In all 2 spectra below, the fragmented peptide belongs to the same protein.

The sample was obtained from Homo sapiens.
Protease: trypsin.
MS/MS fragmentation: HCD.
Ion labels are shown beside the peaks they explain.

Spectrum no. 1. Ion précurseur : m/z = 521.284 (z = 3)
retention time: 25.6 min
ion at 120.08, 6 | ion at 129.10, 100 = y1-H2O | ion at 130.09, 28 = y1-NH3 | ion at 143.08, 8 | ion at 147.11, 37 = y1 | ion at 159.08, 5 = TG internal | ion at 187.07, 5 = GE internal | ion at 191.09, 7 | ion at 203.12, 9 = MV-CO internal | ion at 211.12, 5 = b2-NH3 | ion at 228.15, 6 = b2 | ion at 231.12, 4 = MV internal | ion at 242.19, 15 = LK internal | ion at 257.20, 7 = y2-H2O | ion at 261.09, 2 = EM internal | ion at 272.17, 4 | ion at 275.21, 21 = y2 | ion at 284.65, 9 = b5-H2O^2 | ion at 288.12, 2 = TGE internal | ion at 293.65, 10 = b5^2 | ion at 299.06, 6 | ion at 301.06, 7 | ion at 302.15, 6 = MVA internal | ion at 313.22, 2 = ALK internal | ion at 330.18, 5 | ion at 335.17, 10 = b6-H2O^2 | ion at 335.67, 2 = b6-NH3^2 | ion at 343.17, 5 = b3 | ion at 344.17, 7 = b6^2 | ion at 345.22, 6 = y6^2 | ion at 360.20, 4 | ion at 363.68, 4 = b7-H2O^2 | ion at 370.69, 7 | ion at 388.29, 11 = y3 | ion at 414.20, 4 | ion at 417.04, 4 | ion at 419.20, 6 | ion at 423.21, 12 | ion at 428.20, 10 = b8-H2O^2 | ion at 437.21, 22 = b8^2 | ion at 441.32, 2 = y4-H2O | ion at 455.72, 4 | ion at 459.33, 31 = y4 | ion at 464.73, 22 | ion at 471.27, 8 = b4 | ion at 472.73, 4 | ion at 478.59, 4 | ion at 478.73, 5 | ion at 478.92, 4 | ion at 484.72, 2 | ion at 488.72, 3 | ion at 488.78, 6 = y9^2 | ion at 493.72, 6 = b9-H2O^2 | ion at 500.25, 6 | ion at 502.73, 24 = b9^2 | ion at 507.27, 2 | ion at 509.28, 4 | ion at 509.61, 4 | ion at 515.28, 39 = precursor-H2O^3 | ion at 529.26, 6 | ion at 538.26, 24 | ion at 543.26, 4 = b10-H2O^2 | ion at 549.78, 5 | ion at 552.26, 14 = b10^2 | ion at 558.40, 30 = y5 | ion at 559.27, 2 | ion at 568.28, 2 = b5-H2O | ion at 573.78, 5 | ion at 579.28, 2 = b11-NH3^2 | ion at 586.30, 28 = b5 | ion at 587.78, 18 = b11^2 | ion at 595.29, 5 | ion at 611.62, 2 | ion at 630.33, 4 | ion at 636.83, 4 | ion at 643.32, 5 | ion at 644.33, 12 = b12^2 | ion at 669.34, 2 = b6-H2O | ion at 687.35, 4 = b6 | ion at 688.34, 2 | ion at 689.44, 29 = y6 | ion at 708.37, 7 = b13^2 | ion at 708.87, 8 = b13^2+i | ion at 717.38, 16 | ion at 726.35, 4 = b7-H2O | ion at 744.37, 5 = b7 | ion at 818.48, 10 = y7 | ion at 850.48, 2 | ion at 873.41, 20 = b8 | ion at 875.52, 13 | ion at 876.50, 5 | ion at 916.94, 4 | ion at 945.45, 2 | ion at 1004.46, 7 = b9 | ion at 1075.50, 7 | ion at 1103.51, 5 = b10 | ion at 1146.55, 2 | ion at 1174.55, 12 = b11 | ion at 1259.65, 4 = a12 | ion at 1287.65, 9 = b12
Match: ARDKDTGEMVALKK - 99%

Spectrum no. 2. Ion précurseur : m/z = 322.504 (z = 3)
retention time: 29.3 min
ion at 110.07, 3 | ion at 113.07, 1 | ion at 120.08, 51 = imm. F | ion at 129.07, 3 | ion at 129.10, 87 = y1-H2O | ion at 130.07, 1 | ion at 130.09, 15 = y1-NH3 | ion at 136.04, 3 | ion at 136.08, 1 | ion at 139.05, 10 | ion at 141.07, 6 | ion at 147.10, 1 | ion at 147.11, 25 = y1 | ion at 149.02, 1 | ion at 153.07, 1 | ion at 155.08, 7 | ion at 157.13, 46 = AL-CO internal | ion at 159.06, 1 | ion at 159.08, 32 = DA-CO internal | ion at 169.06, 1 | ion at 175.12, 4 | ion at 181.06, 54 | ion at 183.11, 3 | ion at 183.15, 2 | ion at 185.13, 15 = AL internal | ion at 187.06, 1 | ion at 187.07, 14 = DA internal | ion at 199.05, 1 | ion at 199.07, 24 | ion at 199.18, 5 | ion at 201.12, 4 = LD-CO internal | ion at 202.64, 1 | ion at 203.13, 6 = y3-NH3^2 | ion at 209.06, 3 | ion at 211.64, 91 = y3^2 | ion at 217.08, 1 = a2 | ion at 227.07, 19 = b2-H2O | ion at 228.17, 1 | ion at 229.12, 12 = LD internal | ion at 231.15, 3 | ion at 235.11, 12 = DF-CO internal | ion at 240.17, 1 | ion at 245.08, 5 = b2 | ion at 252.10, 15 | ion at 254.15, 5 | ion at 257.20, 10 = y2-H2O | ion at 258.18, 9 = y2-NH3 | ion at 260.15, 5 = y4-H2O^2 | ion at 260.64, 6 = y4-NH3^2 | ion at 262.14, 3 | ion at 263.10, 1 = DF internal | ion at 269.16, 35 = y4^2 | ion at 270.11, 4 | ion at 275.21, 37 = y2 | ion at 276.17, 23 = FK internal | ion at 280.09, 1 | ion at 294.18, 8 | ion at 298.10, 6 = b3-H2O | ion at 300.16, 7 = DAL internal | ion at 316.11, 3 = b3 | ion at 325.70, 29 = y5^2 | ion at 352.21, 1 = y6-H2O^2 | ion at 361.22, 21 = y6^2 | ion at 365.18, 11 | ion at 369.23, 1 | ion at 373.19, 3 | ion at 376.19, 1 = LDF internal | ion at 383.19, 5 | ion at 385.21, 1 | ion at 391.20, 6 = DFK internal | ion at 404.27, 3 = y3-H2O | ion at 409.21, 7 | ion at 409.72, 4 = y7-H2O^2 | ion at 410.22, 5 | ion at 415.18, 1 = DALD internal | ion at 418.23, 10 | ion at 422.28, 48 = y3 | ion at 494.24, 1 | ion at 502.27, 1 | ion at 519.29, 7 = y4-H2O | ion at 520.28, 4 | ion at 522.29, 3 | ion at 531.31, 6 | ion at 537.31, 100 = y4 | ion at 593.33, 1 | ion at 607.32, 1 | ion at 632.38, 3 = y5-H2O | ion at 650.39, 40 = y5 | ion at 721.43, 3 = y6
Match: EDALDFKK - 99%

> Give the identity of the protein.
Cyclin-dependent kinase 13 (CDK13, Q14004).